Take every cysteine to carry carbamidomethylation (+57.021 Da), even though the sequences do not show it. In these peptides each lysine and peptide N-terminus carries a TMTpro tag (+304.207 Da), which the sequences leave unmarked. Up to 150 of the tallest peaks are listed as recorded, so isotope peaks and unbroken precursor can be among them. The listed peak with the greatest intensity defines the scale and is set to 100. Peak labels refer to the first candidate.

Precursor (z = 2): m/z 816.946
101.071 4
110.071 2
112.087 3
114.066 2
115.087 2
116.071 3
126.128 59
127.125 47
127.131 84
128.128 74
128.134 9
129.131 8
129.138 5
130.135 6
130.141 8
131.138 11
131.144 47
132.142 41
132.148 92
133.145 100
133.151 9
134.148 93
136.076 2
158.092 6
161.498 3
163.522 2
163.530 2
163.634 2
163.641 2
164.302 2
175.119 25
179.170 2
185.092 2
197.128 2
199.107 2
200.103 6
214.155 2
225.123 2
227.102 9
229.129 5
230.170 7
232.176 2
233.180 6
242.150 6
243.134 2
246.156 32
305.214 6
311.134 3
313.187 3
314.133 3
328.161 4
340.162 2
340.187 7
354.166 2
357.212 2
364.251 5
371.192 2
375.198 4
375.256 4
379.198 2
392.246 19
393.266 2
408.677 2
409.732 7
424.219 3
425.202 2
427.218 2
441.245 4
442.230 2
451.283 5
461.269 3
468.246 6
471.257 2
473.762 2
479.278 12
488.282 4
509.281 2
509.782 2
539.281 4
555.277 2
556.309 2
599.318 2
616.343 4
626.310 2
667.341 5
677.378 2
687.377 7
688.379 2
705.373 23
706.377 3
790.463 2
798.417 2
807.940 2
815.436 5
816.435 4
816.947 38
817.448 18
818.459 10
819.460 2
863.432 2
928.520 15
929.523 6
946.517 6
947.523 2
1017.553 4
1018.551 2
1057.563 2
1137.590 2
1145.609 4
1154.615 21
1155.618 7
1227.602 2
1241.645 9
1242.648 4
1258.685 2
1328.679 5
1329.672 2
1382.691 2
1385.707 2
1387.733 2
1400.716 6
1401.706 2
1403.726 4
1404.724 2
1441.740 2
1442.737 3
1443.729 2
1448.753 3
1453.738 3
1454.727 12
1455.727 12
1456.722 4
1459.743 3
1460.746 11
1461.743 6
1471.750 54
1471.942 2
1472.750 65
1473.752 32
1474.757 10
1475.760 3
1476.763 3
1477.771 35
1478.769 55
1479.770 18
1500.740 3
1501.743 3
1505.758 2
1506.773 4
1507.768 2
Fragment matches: 133.15 = reporter; 134.15 = reporter; 132.15 = reporter; 127.13 = reporter; 128.13 = reporter; 126.13 = reporter; 131.14 = reporter; 127.13 = reporter; 132.14 = reporter; 816.95 = precursor++; 246.16 = y2; 175.12 = y1; 705.37 = b4; 1154.62 = y10; 392.25 = b1; 817.45 = precursor++ isotope; 928.52 = y8; 479.28 = b2; 131.14 = reporter; 128.13 = reporter; 133.15 = reporter; 1241.65 = y11; 129.13 = reporter; 130.14 = reporter; 687.38 = y6; 1155.62 = y10 isotope; 340.19 = int(PEL); 946.52 = b6; 130.14 = reporter; 468.25 = int(PELQ); 158.09 = y1-NH3; 305.21 = whole tag; 929.52 = y8 isotope; 229.13 = y2-NH3; 129.14 = reporter; 667.34 = int(PELQAQ); 364.25 = a1; 451.28 = a2; 1017.55 = b7; 375.20 = y3; 1242.65 = y11 isotope; 101.07 = imm. Q; 441.25 = int(LQAQ); 539.28 = int(PELQA); 488.28 = y4; 616.34 = y5; 1145.61 = b8; 328.16 = int(QAQ); 706.38 = b4 isotope; 314.13 = int(SPE); 112.09 = imm. R-NH3; 1442.74 = b11-NH3 isotope; 313.19 = int(LQA); 461.27 = b2-H2O; 677.38 = a4; 947.52 = b6 isotope; 442.23 = int(ELQA); 1137.59 = y10-NH3; 807.94 = precursor-H2O++; 1443.73 = b11-NH3 2nd isotope; 1387.73 = b10; 371.19 = int(ELQ); 427.22 = int(SPEL); 1057.56 = y9; 1441.74 = b11-NH3; 688.38 = y6 isotope; 471.26 = y4-NH3; 1018.55 = b7 isotope; 1258.69 = b9; 599.32 = y5-NH3
Best match: SSPELQAQIEAR (99%)
Intensity explained: 67%
Backbone bonds with an ion: 10 of 11
Source protein: Phosphoribosylformylglycinamidine synthase (PFAS, O15067)
Protein positions: 1241-1252
Taxon: Homo sapiens
Measured neutral mass: 1631.877 Da
Stretches of unproven order: L5-Q6

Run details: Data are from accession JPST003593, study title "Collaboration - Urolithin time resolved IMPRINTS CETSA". Origin (species): Homo sapiens. Proteins were digested with trypsin. The mass spectrometer used was Q Exactive, with HCD as the fragmentation method.